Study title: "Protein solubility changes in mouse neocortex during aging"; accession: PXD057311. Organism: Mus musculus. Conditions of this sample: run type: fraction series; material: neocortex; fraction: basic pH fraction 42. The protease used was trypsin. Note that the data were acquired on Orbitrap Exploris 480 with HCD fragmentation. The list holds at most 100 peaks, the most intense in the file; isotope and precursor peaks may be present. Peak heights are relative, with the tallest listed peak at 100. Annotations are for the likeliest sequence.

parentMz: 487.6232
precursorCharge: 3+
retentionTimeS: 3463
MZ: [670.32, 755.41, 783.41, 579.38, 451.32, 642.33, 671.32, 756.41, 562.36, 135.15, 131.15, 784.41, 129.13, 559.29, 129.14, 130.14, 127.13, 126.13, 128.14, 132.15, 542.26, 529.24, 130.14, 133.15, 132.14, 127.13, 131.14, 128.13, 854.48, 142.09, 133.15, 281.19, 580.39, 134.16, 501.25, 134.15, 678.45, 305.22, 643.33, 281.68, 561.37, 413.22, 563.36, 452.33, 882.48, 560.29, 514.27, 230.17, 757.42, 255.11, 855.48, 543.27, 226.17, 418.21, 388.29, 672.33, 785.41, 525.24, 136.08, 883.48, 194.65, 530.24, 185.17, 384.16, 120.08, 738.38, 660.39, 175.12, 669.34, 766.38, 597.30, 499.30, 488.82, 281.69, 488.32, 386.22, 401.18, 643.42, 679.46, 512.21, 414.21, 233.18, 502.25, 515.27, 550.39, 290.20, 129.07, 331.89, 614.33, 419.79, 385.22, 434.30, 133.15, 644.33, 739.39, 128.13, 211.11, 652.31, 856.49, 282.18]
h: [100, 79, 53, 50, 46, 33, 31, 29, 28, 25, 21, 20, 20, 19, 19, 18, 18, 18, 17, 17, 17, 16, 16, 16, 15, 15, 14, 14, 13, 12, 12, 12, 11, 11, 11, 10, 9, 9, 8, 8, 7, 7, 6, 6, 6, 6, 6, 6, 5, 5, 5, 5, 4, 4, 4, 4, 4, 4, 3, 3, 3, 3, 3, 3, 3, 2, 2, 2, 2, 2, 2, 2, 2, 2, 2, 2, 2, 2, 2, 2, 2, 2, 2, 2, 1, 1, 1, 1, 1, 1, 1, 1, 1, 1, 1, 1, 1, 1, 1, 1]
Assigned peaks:
451.32,y1 +K[+304.2071]
226.17,y1++
579.38,y2 +Q
290.20,y2++
678.45,y3 +V
660.39,y8++
142.09,b1 +[+42.0106]-V
413.22,b3 +DR
542.26,b4 +E
670.32,b5 +Q
783.41,b6 +L
882.48,b7 +V
434.30,y1-NH3
561.37,y2-H2O
562.36,y2-NH3
281.68,y2-NH3++
525.24,b4-NH3
652.31,b5-H2O
766.38,b6-NH3
385.22,a3
514.27,a4
642.33,a5
755.41,a6
854.48,a7
401.18,internal DRE
414.21,internal REQ
529.24,internal DREQ
305.22,whole tag
126.13,reporter ion
127.13,reporter ion
127.13,reporter ion
128.13,reporter ion
128.13,reporter ion
128.14,reporter ion
129.13,reporter ion
129.14,reporter ion
130.14,reporter ion
130.14,reporter ion
131.14,reporter ion
131.15,reporter ion
132.14,reporter ion
132.15,reporter ion
133.15,reporter ion
133.15,reporter ion
133.15,reporter ion
134.15,reporter ion
134.16,reporter ion
135.15,reporter ion
282.18,y2-NH3++ isotope
452.33,y1 isotope
515.27,a4 isotope
530.24,internal DREQ isotope
543.27,b4 isotope
563.36,y2-NH3 isotope
580.39,y2 isotope
643.33,a5 isotope
644.33,a5 2nd isotope
671.32,b5 isotope
672.33,b5 2nd isotope
679.46,y3 isotope
756.41,a6 isotope
757.42,a6 2nd isotope
784.41,b6 isotope
785.41,b6 2nd isotope
855.48,a7 isotope
856.49,a7 2nd isotope
883.48,b7 isotope
Peptide: [+42.0106]-VDREQLVQK[+304.2071]
Match confidence: 99%
Mods: acetylation on the N-terminus and a TMTpro tag on K9 | Chemical formula: C57[13C]7H110N16[15N]2O20 | Precursor error: +10.8 ppm | Intensity explained: 89% | Bonds covered: 7 of 8 | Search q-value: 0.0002 | Protein: 14-3-3 protein gamma (Ywhag, P61982) | Species: Mus musculus | Measured neutral mass: 1459.848 Da | Order not shown by the fragments: D2-R3